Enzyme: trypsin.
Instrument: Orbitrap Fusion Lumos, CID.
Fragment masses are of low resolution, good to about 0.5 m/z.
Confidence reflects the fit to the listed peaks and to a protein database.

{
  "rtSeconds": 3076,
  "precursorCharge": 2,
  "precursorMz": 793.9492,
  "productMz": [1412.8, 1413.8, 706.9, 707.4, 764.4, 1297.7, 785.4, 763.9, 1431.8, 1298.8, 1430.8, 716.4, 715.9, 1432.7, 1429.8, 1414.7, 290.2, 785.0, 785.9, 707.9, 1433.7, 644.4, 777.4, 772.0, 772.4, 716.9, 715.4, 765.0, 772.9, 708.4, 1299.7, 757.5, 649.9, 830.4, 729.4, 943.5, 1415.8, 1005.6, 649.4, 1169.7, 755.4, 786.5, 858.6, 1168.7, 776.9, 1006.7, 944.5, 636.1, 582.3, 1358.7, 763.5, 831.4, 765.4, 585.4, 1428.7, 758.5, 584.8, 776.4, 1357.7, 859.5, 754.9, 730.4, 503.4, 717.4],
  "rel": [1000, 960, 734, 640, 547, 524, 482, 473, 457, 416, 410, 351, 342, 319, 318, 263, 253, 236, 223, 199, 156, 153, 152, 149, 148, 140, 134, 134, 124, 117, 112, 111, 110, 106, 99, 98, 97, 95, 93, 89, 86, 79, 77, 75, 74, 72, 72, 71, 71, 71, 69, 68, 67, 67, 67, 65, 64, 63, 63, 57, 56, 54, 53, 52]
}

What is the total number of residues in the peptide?
9 residues.

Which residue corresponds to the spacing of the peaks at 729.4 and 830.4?
The interval measures 101.0 and matches threonine (T), residue mass 101.0.

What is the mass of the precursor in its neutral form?
By the relation M = (m/z − 1.00728) × 2, M is 1585.884 Da.

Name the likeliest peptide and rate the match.
[TMT6plex]-GK[TMT6plex]ITFYEDR (prob. 0.99)

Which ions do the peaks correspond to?
mz,ion
1412.8,b8
1413.8,b8 isotope
706.9,b8^2
1297.7,b7
1298.8,b7 isotope
290.2,y2
785.0,precursor-H2O^2
644.4,b2
757.5,b3
830.4,y6
729.4,y5
943.5,y7
1005.6,b5
649.4,b7^2
858.6,b4
1168.7,b6
1006.7,b5 isotope
944.5,y7 isotope
582.3,y4
831.4,y6 isotope
758.5,b3 isotope
584.8,b6^2
730.4,y5 isotope
503.4,b5^2

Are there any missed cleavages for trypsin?
It contains 1, located after K2.

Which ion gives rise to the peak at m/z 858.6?
It is b4 at m/z 858.6: the first 4 residues (GKIT), charge 1+.

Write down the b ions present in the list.
b2, b3, b4, b5, b6, b7 and b8.